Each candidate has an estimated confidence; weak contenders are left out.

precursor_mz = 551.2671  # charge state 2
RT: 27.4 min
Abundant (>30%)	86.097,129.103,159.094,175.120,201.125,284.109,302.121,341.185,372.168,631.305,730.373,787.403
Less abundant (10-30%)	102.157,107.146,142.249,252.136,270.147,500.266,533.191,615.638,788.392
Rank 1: AGWGVMTSHR, firm, 99%
Molecular formula: C47H72N16O13S; Calculated mass: 1100.5185 Da; Precursor mass error: +1.0 ppm; Observed mass: 1100.520 Da; Order taken from the database: A1-W3, T7-H9
Labelled peaks: 175.120 = y1 +R; 500.266 = y4 +TSH; 631.305 = y5 +M; 730.373 = y6 +V; 787.403 = y7 +G; 372.168 = b4; 159.094 = imm. W

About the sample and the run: This one is from Arabidopsis thaliana. Conditions of this sample: material: seedlings; time: 1 week old; genotype: wild type; treatment: GFP-Trap pull-down; extract: GFP-Trap immunoprecipitate, on-bead digest. Cleaved with trypsin. Fragmentation by HCD; spectra measured on Orbitrap Eclipse.